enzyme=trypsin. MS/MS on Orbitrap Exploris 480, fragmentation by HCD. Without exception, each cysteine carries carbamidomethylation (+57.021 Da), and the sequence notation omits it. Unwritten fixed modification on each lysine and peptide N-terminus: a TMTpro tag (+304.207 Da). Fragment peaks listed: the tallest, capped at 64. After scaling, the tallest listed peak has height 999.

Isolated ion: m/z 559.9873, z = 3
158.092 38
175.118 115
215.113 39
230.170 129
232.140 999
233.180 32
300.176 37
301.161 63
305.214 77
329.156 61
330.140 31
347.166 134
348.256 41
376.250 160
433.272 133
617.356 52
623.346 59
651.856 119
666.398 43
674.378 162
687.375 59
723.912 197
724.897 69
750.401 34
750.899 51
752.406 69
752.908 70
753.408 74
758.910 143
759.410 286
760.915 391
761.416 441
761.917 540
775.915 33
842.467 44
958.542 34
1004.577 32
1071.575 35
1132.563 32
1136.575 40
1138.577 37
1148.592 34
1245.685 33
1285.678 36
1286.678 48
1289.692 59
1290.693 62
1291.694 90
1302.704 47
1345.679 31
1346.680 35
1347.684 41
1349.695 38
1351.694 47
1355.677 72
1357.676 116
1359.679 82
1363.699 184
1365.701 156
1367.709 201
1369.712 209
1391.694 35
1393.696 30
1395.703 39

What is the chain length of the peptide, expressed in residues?
Its length is 12 residues.

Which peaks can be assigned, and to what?
y1: 175.12
y2: 232.14
y3: 347.17
y7: 1004.58
y10: 1245.69
y10^2: 623.35
y11: 1302.70
y11^2: 651.86
b1: 376.25
b2: 433.27
b4: 617.36
b5: 674.38
b7: 842.47
b9^2: 666.40
b10^2: 723.91
y1-NH3: 158.09
y2-NH3: 215.11
y3-H2O: 329.16
y3-NH3: 330.14
y11-NH3: 1285.68
a1: 348.26
tag ion: 305.21
y11-NH3 iso1: 1286.68

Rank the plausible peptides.
AGPSGPAGKDGR
Confidence: almost certain, 99%